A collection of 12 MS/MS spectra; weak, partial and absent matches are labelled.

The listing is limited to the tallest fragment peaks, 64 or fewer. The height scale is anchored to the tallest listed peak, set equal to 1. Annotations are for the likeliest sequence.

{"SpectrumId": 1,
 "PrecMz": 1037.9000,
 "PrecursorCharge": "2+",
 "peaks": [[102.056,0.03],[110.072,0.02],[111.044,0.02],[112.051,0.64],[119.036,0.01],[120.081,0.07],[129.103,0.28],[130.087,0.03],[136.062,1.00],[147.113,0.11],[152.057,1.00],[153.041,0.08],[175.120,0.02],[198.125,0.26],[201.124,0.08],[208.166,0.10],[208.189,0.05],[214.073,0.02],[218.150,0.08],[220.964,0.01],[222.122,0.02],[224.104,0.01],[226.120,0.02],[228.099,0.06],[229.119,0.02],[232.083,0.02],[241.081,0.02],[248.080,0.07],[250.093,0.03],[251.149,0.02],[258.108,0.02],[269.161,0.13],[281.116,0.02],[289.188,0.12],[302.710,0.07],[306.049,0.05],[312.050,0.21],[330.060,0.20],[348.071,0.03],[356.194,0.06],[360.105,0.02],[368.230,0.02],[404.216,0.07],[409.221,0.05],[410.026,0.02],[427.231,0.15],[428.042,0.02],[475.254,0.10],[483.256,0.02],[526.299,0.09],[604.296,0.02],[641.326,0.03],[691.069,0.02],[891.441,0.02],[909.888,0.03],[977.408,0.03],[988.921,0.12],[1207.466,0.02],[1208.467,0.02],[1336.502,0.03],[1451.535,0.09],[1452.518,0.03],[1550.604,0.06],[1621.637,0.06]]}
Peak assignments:
| m/z | ion |
|---|---|
| 102.056 | E immonium |
| 129.103 | y_1-H2O |
| 130.087 | y_1-NH3 |
| 147.113 | y_1 |
| 201.124 | y_2-NH3 |
| 218.150 | y_2 |
| 228.099 | b_3-H3PO4 |
| 258.108 | int(ADA) |
| 289.188 | y_3 |
| 356.194 | b_4-H3PO4 |
| 360.105 | int(DED) |
| 404.216 | y_4 |
| 427.231 | b_5-H3PO4 |
| 475.254 | y_5 |
| 526.299 | b_6-H3PO4 |
| 604.296 | y_6 |
| 641.326 | b_7-H3PO4 |
| 909.888 | y_17-H2O++ |
| 977.408 | y_9 |
| 988.921 | prec-H3PO4++ |
| 1207.466 | y_11 |
| 1208.467 | y_11 M+1 |
| 1336.502 | y_12 |
| 1451.535 | y_13 |
| 1550.604 | y_14 |
| 1621.637 | y_15 |
Suggested sequence: S[Phospho]ASKAVDEDDDEEEADAAK [weak, 60%]; else SAS[Phospho]KAVDEDDDEEEADAAK [very weak, 35%]
The site of the modification is ambiguous.

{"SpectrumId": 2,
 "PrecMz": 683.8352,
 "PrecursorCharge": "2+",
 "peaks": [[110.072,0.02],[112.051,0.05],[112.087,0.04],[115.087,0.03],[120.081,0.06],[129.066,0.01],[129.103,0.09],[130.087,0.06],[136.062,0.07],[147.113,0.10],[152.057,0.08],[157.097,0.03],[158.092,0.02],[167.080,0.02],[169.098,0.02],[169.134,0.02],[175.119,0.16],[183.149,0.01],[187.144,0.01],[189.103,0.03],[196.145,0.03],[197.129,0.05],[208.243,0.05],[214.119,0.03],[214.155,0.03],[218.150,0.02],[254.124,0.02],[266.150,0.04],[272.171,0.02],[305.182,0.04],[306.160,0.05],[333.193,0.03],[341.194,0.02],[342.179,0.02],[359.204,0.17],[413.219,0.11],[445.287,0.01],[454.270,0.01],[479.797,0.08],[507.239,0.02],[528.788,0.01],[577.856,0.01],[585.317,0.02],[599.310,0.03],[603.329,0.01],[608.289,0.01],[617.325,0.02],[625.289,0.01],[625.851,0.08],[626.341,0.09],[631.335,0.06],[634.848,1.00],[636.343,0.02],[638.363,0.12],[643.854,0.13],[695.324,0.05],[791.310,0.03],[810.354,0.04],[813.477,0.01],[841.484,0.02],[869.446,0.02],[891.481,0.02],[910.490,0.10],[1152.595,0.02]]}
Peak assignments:
| m/z | ion |
|---|---|
| 112.087 | R-NH3 immonium |
| 120.081 | F immonium |
| 129.103 | a_2 |
| 157.097 | b_2 |
| 158.092 | y_1-NH3 |
| 175.119 | y_1 |
| 214.119 | b_3 |
| 341.194 | y_3-H2O |
| 342.179 | y_3-NH3 |
| 359.204 | y_3 |
| 585.317 | y_11-H3PO4++ |
| 625.289 | y_11-H2O++ |
| 631.335 | b_6 |
| 634.848 | prec-H3PO4++ |
| 638.363 | y_6-H3PO4 |
| 910.490 | b_9-H3PO4 |
Suggested sequence: VGGFNRPLS[Phospho]PSR [very strong, 99%]
Calculated monoisotopic mass: 1365.6554 Da; Mass error: +0.3 ppm; Bond coverage: 5 of 11; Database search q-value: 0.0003

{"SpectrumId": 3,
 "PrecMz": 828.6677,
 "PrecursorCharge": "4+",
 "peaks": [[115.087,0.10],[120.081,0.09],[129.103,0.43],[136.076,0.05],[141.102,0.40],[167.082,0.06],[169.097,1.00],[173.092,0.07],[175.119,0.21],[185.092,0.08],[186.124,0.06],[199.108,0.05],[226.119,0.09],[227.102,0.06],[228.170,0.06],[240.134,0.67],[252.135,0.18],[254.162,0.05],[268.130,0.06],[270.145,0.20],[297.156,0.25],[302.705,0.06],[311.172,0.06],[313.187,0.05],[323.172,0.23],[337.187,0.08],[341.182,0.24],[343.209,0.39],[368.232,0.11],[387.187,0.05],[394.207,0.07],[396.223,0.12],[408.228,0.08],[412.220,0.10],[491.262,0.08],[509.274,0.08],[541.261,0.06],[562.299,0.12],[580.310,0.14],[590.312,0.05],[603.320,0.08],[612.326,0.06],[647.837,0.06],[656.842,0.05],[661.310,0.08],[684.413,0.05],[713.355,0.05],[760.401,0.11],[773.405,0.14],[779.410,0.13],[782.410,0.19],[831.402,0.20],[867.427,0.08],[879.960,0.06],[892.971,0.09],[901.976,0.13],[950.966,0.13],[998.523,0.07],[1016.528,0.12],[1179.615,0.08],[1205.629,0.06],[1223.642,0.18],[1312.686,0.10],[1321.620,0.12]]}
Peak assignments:
| m/z | ion |
|---|---|
| 175.119 | y_1 |
| 228.170 | b_2 |
| 240.134 | int(PAA) |
| 252.135 | int(ATP-H2O) |
| 270.145 | int(ATP) |
| 297.156 | int(PAAG) |
| 311.172 | int(AAPA) |
| 337.187 | int(PAAP) |
| 341.182 | int(ATPA) |
| 343.209 | y_3 |
| 387.187 | int(PSTT) |
| 396.223 | int(PAAGV) |
| 408.228 | int(PAAPA) |
| 509.274 | int(PAAPAT) |
| 612.326 | y_12-H3PO4++ |
| 647.837 | b_14-H2O++ |
| 656.842 | b_14++ |
| 661.310 | y_12++ |
| 713.355 | y_7-H3PO4 |
| 782.410 | y_16-H3PO4++ |
| 831.402 | y_16++ |
| 901.976 | y_19-H3PO4++ |
| 950.966 | y_19++ |
| 998.523 | b_10-H2O |
| 1016.528 | b_10 |
| 1223.642 | y_12-H3PO4 |
| 1312.686 | b_14 |
| 1321.620 | y_12 |
Suggested sequence: VKTEPSTTATPAAGVPAAPATAPAVKDEATS[Phospho]PAR [moderate, 75%]; else VKTEPSTTATPAAGVPAAPATAPAVKDEAT[Phospho]SPAR [very weak, 15%]
The site of the modification is ambiguous.

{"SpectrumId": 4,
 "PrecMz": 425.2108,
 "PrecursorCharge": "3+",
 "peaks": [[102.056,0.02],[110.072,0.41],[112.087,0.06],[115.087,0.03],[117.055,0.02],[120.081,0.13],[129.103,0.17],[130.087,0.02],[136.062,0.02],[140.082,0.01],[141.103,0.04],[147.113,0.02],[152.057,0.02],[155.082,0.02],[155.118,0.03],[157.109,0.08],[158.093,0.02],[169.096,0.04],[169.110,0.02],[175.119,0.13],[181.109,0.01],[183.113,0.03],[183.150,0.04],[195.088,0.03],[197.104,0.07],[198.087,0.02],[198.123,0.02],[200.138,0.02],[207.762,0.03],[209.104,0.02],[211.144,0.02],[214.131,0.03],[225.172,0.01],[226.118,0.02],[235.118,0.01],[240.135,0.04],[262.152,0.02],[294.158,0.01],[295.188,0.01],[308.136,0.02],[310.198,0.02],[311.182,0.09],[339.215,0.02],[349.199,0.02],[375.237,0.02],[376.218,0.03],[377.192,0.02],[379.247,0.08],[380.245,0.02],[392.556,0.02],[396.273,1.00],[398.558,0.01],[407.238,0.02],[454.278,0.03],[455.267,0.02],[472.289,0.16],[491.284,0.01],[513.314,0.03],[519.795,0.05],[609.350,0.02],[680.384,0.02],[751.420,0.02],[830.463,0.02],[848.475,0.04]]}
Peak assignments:
| m/z | ion |
|---|---|
| 110.072 | H immonium |
| 112.087 | R-NH3 immonium |
| 157.109 | y_1-H2O |
| 158.093 | y_1-NH3 |
| 175.119 | y_1 |
| 195.088 | b_2 |
| 392.556 | prec-H3PO4+++ |
| 407.238 | y_8++ |
| 491.284 | y_10-H3PO4++ |
| 513.314 | y_5 |
| 519.795 | y_11-H3PO4++ |
Suggested sequence: HGS[Phospho]VSGRPGLAR [strong, 90%]
Calculated monoisotopic mass: 1272.6088 Da; Mass error: +1.4 ppm; Bond coverage: 4 of 11; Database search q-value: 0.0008

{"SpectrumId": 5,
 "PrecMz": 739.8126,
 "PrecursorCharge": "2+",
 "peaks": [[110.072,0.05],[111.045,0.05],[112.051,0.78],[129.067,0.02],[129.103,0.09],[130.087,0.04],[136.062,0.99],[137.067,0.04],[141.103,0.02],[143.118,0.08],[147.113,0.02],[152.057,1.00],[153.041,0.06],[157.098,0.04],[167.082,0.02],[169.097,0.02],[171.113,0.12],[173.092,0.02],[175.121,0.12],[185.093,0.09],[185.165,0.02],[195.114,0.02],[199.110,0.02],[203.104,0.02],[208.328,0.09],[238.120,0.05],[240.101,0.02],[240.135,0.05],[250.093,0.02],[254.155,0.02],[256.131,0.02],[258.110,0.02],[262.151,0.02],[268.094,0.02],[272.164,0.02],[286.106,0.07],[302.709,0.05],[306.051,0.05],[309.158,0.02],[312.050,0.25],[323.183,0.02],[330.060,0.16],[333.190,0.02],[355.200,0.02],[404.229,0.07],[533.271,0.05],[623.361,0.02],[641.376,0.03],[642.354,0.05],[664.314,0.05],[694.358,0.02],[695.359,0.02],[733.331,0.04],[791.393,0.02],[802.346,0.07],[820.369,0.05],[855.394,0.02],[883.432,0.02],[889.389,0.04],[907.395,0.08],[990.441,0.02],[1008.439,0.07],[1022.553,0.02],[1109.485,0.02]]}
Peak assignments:
| m/z | ion |
|---|---|
| 143.118 | a_2 |
| 171.113 | b_2 |
| 175.121 | y_1 |
| 254.155 | b_3-H2O |
| 262.151 | y_2 |
| 272.164 | b_3 |
| 333.190 | y_3 |
| 355.200 | b_4-H2O |
| 404.229 | y_4 |
| 533.271 | y_5 |
| 664.314 | y_6 |
| 733.331 | y_7-H3PO4 |
| 820.369 | y_8-H3PO4 |
| 907.395 | y_9-H3PO4 |
| 1008.439 | y_10-H3PO4 |
| 1109.485 | y_11-H3PO4 |
Suggested sequence: VATTTSSS[Phospho]MEAASR [weak, 50%]; else VATTTSS[Phospho]SMEAASR [very weak, 35%]; else VATTTS[Phospho]SSMEAASR [very weak, 15%]
The site of the modification is ambiguous.

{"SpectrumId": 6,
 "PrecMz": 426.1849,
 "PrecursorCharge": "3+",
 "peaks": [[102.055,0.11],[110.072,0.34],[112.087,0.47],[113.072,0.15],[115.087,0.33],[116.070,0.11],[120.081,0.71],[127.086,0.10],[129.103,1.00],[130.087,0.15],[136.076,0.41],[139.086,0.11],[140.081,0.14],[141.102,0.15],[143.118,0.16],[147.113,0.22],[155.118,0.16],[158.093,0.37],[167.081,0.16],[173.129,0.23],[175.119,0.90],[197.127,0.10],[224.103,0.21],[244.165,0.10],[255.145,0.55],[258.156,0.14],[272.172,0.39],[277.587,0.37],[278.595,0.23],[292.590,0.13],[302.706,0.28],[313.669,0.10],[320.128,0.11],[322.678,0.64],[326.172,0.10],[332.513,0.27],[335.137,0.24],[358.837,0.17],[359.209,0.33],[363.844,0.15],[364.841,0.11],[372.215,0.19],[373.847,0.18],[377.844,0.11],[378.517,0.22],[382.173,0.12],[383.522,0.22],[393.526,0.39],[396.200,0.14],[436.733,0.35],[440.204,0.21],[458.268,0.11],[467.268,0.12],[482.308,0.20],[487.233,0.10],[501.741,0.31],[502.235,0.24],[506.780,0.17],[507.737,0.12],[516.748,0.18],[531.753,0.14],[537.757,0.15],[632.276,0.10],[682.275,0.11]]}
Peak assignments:
| m/z | ion |
|---|---|
| 112.087 | R-NH3 immonium |
| 158.093 | y_1-NH3 |
| 175.119 | y_1 |
| 255.145 | y_2-NH3 |
| 272.172 | y_2 |
| 359.209 | y_3 |
| 393.526 | prec-H3PO4+++ |
| 458.268 | y_4 |
Suggested sequence: KPASS[Phospho]S[Phospho]TVSPR [very weak, 20%]; else KPASS[Phospho]ST[Phospho]VSPR [very weak, 20%]; else KPASSS[Phospho]T[Phospho]VSPR [very weak, 15%]; else KPAS[Phospho]SST[Phospho]VSPR [very weak, 10%]
The site of the modification is ambiguous.

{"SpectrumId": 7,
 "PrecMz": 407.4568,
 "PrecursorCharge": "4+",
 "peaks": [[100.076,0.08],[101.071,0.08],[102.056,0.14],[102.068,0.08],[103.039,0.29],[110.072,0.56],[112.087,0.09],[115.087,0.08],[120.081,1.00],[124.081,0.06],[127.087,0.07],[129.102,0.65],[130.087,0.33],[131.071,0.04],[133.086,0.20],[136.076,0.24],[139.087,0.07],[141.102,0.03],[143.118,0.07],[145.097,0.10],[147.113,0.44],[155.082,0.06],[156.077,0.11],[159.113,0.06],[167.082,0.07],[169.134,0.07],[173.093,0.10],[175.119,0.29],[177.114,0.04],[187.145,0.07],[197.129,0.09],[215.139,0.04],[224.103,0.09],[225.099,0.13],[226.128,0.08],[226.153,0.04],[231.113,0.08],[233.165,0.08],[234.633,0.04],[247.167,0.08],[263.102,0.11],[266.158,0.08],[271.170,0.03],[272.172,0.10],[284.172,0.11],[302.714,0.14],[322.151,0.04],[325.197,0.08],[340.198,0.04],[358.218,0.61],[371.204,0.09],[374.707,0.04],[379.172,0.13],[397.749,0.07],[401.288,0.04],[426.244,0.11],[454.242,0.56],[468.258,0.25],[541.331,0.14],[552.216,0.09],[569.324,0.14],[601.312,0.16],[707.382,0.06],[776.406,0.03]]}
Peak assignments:
| m/z | ion |
|---|---|
| 101.071 | Q immonium |
| 102.056 | E immonium |
| 110.072 | H immonium |
| 112.087 | R-NH3 immonium |
| 129.102 | y_1-H2O |
| 130.087 | y_1-NH3 |
| 145.097 | a_2 |
| 147.113 | y_1 |
| 155.082 | b_2-H2O |
| 173.093 | b_2 |
| 234.633 | y_4++ |
| 284.172 | y_2 |
| 322.151 | int(PSH) |
| 371.204 | y_3 |
| 468.258 | y_4 |
| 707.382 | int(PVRQPE) |
Suggested sequence: ATS[Phospho]PVRQPELPSHK [strong, 85%]
Calculated monoisotopic mass: 1625.7927 Da; Mass error: +3.3 ppm; Bond coverage: 5 of 13; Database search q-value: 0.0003

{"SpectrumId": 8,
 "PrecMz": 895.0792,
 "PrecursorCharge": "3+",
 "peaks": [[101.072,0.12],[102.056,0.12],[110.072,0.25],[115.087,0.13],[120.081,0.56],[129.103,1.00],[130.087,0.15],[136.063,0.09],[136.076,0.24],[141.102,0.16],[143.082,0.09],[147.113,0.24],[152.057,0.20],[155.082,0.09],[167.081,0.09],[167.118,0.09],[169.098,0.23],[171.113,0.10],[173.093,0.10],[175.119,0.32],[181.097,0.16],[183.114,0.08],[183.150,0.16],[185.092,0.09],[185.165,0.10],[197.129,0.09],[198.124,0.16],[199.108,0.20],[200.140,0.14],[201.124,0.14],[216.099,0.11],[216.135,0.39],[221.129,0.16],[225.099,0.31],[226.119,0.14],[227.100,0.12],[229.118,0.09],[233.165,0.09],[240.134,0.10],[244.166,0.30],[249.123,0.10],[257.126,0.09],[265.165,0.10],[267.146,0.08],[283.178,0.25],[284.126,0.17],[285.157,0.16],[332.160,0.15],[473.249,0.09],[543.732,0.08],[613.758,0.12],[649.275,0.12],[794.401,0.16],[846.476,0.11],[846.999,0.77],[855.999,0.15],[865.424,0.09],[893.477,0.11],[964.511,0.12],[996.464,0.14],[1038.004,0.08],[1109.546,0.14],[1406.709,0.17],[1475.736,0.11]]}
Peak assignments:
| m/z | ion |
|---|---|
| 110.072 | H immonium |
| 175.119 | y_1 |
| 543.732 | b_11++ |
| 613.758 | b_13-H2O++ |
| 649.275 | b_14-H2O++ |
| 794.401 | y_8 |
| 893.477 | y_9 |
| 964.511 | y_10 |
Suggested sequence: GHS[Phospho]RPGSAANAASAMAAMAVSSTISGSR [very weak, 30%]; else GHSRPGS[Phospho]AANAASAMAAMAVSSTISGSR [very weak, 25%]; else GHSRPGSAANAAS[Phospho]AMAAMAVSSTISGSR [very weak, 5%]
The site of the modification is ambiguous.

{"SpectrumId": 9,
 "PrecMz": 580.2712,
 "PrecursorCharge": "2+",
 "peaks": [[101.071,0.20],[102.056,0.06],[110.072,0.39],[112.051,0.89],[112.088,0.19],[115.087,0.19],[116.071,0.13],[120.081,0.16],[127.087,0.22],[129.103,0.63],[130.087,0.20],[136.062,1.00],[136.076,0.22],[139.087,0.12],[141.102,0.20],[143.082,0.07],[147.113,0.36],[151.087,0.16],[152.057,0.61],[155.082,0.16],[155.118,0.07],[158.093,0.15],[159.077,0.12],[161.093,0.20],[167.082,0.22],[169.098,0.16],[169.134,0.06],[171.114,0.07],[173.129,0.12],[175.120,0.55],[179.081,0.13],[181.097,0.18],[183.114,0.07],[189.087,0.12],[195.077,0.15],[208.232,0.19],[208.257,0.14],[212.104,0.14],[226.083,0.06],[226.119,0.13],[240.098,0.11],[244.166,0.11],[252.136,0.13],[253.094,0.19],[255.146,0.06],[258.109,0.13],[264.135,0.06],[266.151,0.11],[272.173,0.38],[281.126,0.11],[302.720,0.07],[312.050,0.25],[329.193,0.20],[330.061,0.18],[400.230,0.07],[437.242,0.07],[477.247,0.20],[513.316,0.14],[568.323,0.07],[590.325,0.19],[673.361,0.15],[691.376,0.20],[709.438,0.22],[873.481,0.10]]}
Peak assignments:
| m/z | ion |
|---|---|
| 112.088 | R-NH3 immonium |
| 158.093 | y_1-NH3 |
| 161.093 | a_2 |
| 175.120 | y_1 |
| 189.087 | b_2 |
| 258.109 | b_3-H3PO4 |
| 437.242 | y_8-H3PO4++ |
| 477.247 | y_4 |
| 590.325 | y_5 |
| 673.361 | y_6-H2O |
| 691.376 | y_6 |
| 873.481 | y_8-H3PO4 |
Suggested sequence: TSS[Phospho]LTINSTR [strong, 95%]
Calculated monoisotopic mass: 1158.5282 Da; Mass error: -0.3 ppm; Bond coverage: 5 of 9; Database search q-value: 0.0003

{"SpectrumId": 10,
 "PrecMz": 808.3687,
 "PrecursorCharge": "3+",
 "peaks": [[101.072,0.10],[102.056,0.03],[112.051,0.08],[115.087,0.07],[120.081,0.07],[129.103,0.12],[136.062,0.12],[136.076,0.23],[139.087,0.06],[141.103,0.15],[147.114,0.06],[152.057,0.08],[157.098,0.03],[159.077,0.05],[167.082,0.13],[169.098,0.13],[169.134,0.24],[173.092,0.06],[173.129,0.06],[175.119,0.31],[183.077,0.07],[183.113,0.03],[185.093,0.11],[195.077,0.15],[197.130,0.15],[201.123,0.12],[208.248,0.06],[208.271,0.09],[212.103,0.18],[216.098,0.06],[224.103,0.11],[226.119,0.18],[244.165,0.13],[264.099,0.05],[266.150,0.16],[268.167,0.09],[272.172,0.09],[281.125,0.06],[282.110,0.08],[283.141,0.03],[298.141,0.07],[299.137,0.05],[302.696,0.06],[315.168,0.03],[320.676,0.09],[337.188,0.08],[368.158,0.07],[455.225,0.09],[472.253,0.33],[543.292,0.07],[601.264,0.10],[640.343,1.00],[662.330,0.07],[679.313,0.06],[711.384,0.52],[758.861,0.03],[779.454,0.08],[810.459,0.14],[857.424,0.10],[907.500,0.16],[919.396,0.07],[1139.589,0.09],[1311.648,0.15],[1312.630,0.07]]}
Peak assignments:
| m/z | ion |
|---|---|
| 101.072 | Q immonium |
| 102.056 | E immonium |
| 129.103 | int(VG-CO) |
| 136.076 | Y immonium |
| 141.103 | int(AP-CO) |
| 157.098 | int(VG) |
| 167.082 | int(PS-H2O) |
| 169.098 | int(AP) |
| 169.134 | int(PV-CO) |
| 173.129 | int(SL-CO) |
| 175.119 | y_1 |
| 183.113 | int(SL-H2O) |
| 185.093 | int(PS) |
| 195.077 | b_2-NH3 |
| 197.130 | int(PV) |
| 201.123 | int(SL) |
| 212.103 | b_2 |
| 216.098 | int(SQ) |
| 266.150 | int(PAP) |
| 268.167 | int(PVA) |
| 281.125 | b_3-H2O |
| 282.110 | b_3-NH3 |
| 298.141 | int(PAE) |
| 299.137 | b_3 |
| 315.168 | int(SLN) |
| 320.676 | y_6++ |
| 337.188 | int(APAP) |
| 368.158 | b_4-H2O |
| 455.225 | y_4-NH3 |
| 472.253 | y_4 |
| 543.292 | y_5 |
| 601.264 | b_6 |
| 640.343 | y_6 |
| 711.384 | y_7 |
| 810.459 | y_8 |
| 907.500 | y_9 |
| 1139.589 | y_11-H3PO4 |
| 1311.648 | y_13-H3PO4 |
Suggested sequence: NPSSQSLNSVGDYS[Phospho]PVAPAPAER [very strong, 98%]
Calculated monoisotopic mass: 2422.0802 Da; Mass error: +1.7 ppm; Bond coverage: 10 of 22

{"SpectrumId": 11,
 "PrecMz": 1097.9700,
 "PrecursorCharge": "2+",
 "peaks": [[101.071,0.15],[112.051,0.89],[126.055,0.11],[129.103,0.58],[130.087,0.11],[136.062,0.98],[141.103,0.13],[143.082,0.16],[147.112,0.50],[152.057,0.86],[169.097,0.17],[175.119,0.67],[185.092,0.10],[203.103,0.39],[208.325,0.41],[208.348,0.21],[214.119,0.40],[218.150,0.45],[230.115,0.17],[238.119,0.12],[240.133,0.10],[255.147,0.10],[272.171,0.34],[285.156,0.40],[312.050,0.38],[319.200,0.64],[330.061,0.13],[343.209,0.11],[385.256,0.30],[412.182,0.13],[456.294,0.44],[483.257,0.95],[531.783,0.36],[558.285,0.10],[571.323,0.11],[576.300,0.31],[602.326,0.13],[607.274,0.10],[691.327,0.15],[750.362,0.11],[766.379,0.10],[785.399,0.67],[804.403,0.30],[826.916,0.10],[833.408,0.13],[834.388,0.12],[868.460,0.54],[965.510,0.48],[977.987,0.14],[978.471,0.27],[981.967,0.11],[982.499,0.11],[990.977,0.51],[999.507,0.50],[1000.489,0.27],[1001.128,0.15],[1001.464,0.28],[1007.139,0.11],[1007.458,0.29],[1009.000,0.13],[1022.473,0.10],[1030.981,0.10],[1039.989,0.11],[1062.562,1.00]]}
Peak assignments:
| m/z | ion |
|---|---|
| 101.071 | Q immonium |
| 129.103 | y_1-H2O |
| 130.087 | y_1-NH3 |
| 147.112 | y_1 |
| 218.150 | y_2 |
| 319.200 | y_3 |
| 558.285 | y_5-H2O |
| 576.300 | y_5 |
| 691.327 | y_6 |
| 785.399 | y_15-H3PO4++ |
| 804.403 | y_7 |
| 834.388 | y_15++ |
| 1007.458 | y_19++ |
Suggested sequence: T[Phospho]GSTTPS[Phospho]AGRSLDLDQETAK [very weak, 35%]; else T[Phospho]GSTTPSAGRS[Phospho]LDLDQETAK [very weak, 30%]; else TGSTT[Phospho]PS[Phospho]AGRSLDLDQETAK [very weak, 5%]; else TGSTT[Phospho]PSAGRS[Phospho]LDLDQETAK [very weak, 5%]
The site of the modification is ambiguous.

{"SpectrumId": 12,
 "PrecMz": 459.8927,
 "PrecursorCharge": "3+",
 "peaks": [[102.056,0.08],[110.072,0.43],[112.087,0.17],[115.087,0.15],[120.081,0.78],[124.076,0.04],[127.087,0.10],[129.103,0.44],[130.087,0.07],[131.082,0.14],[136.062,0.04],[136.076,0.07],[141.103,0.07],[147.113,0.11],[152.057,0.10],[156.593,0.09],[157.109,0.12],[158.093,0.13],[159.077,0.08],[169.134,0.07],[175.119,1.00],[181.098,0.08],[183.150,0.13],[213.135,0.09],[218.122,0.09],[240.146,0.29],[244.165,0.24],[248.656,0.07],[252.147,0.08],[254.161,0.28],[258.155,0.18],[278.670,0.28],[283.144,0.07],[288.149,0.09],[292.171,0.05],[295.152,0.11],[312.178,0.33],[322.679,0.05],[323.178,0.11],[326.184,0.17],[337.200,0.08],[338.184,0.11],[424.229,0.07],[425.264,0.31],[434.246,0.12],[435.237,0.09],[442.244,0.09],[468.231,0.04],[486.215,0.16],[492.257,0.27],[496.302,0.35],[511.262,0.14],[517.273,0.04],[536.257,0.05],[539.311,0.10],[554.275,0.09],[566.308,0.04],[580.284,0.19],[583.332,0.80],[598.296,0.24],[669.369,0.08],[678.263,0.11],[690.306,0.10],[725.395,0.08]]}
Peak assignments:
| m/z | ion |
|---|---|
| 110.072 | H immonium |
| 112.087 | R-NH3 immonium |
| 131.082 | int(SA-CO) |
| 156.593 | y_2++ |
| 157.109 | y_1-H2O |
| 158.093 | y_1-NH3 |
| 159.077 | int(SA) |
| 175.119 | y_1 |
| 213.135 | y_3++ |
| 248.656 | y_4++ |
| 254.161 | b_2 |
| 292.171 | y_5++ |
| 295.152 | y_2-NH3 |
| 312.178 | y_2 |
| 337.200 | b_3-H2O |
| 338.184 | b_3-NH3 |
| 424.229 | b_4-H2O |
| 425.264 | y_3 |
| 442.244 | b_4 |
| 496.302 | y_4 |
| 511.262 | b_5-H3PO4 |
| 566.308 | y_5-NH3 |
| 583.332 | y_5 |
| 598.296 | b_6-H3PO4 |
| 678.263 | b_6-H2O |
Suggested sequence: RPTSS[Phospho]SVSALHR [weak, 55%]; else RPTSSS[Phospho]VSALHR [very weak, 15%]; else RPTS[Phospho]SSVSALHR [very weak, 15%]; else RPT[Phospho]SSSVSALHR [very weak, 10%]
The site of the modification is ambiguous.

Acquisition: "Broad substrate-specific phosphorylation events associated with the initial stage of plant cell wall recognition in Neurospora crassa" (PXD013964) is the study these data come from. Taxonomy: Neurospora crassa. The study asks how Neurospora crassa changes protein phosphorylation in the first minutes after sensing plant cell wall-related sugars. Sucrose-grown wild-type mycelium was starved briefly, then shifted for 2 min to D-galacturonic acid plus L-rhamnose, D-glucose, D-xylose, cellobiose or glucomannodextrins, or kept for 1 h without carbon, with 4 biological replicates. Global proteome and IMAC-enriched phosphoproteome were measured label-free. The protein sample was treated with trypsin for digestion. Which instrument? Q Exactive.